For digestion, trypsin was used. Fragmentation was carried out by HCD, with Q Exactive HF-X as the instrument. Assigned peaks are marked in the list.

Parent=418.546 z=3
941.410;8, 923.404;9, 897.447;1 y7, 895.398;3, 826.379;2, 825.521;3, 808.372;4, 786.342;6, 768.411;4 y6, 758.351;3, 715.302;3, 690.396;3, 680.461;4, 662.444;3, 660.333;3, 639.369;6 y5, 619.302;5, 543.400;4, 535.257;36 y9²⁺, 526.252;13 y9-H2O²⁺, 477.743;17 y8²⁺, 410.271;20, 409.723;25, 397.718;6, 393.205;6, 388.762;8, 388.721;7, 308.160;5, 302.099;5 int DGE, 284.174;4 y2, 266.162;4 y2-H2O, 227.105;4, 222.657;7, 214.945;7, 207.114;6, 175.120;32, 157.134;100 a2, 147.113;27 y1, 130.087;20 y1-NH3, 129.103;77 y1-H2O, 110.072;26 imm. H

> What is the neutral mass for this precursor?
1252.616 Da, calculated as (m/z − 1.00728) × 3.

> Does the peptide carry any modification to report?
No, none to report.

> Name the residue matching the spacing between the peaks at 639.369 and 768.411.
The step is 129.042; glutamate (E) has residue mass 129.043 and matches it.

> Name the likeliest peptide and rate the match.
AIDGEEQRAHK
Estimated confidence: high

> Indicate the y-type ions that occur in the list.
y1, y2, y5, y6, y7, y8 and y9.

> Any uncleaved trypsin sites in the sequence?
Cleavage did not occur after R8; the total is 1.

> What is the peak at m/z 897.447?
m/z 897.447: y7, the last 7 residues (EEQRAHK), charge 1+.